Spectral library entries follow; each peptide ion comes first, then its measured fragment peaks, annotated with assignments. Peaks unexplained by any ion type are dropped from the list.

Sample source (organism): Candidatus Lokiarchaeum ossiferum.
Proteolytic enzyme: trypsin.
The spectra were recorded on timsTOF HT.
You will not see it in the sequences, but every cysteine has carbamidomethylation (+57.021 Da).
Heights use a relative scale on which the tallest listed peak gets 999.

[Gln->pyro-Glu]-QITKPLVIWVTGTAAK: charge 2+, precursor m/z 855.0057
230.148,260 internal TK
447.262,73 y5
454.265,138 b4
548.299,172 y6
551.309,107 b5
628.382,180 y12^2
631.887,100 b11^2
636.405,124 a6
647.377,233 y7
664.409,218 b6
692.416,102 y13^2
737.432,65 b14-H2O^2
737.940,94 b14-H2O^2 13C
738.446,111 b14-H2O^2 13C2
745.462,104 b7-H2O
763.464,649 b7
833.458,471 y8
846.000,411 p-H2O^2
876.558,224 b8
946.528,510 y9
1045.602,116 y10
1161.703,67 b10
1255.743,999 y12
Probability correct: 99%